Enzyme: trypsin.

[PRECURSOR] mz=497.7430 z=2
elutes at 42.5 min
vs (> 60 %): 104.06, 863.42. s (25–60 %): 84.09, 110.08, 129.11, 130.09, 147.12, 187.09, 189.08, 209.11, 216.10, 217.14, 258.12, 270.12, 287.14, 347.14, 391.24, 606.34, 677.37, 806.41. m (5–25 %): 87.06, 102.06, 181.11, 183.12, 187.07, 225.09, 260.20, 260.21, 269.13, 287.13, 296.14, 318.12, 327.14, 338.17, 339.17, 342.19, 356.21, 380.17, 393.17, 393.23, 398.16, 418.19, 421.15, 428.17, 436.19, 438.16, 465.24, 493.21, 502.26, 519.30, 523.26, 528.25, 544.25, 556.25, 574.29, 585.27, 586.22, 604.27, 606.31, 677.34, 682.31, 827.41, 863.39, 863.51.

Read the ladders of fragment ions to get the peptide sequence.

In neutral form, the 2+ precursor at m/z 497.7430 has a mass of 993.471 Da.

y ladder, starting at 19.018 for water plus a proton, read from the C-terminus:
y2 260.20: +241.18 = a gap consistent with K + L/I
y3 391.24: +131.04 = M
y4 519.30: +128.06 = Q
y5 606.34: +87.04 = S
y6 677.37: +71.03 = A
y7 806.41: +129.04 = E
y8 863.42: +57.01 = G
The gap from the last y ion to the whole peptide (MH+) is 131.06, which corresponds to M

Result: MGEASQM{241.18}, incomplete where a mass is shown.

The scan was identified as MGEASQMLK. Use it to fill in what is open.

Gap 241.18 -> LK (241.179)
The peptide's calculated mass is 993.462 Da.

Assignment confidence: 99%
Peak assignments:
  260.20 y2
  391.24 y3
  519.30 y4
  606.34 y5
  677.37 y6
  806.41 y7
  863.42 y8
  318.12 b3
  502.26 y4-NH3
  586.22 b6-H2O